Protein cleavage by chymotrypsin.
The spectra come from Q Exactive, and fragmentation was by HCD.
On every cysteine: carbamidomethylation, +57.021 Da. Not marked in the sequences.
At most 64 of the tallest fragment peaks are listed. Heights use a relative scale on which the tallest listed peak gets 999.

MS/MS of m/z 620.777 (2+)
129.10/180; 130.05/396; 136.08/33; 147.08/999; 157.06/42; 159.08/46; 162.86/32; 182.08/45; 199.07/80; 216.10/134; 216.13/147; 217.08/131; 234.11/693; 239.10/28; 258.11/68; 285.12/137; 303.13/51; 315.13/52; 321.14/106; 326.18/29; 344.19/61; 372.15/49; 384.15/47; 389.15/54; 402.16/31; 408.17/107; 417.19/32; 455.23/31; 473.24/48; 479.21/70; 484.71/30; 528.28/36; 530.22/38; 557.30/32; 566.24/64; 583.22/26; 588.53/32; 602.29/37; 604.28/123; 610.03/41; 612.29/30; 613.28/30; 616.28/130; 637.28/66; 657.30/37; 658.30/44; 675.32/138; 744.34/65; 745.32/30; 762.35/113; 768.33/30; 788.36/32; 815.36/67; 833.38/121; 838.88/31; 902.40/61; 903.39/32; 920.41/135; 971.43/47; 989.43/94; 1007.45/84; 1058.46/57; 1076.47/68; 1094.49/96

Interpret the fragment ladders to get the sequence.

Precursor record: m/z 620.777 | charge 2+ | neutral mass 1239.539 Da.

Beginning at water plus a proton (19.018), read the y ions from the C-terminus:
y1 147.08: +128.06 = Q
y2 234.11: +87.03 = S
y3 321.14: +87.03 = S
y4 408.17: +87.03 = S
y5 479.21: +71.04 = A
y6 566.24: +87.03 = S
y7 637.28: +71.04 = A
The last y ion falls 603.27 short of MH+, which corresponds to a gap that this step does not resolve

b ladder from the N-terminus, baseline proton = 1.007:
b2 216.13: +215.12 = a gap that could be K + S
b3 344.19: +128.06 = Q
b4 473.24: +129.05 = E
b5 604.28: +131.04 = M
b6 675.32: +71.04 = A
b7 762.35: +87.03 = S
b8 833.38: +71.03 = A
b9 920.41: +87.03 = S
b10 1007.45: +87.04 = S
b11 1094.49: +87.04 = S
Difference between MH+ less water and the last b ion: 128.05 = Q

Reading, N- to C-terminus: [215.12 Da]QEMASASSSQ (unresolved stretches are given as masses).

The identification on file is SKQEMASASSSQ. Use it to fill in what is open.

215.12: SK, 215.127 by calculation
Total: 1239.540 Da calculated, 1239.539 Da from the precursor.

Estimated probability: 0.99
Ions assigned:
147.08: y1
234.11: y2
321.14: y3
408.17: y4
479.21: y5
566.24: y6
637.28: y7
216.13: b2
344.19: b3
473.24: b4
604.28: b5
675.32: b6
762.35: b7
833.38: b8
417.19: b8(2+)
920.41: b9
1007.45: b10
1094.49: b11
130.05: y1-NH3
216.10: y2-H2O
217.08: y2-NH3
303.13: y3-H2O
326.18: b3-H2O
455.23: b4-H2O
657.30: b6-H2O
744.34: b7-H2O
745.32: b7-NH3
902.40: b9-H2O
903.39: b9-NH3
989.43: b10-H2O
1076.47: b11-H2O
159.08: int. AS
258.11: int. QE
389.15: int. QEM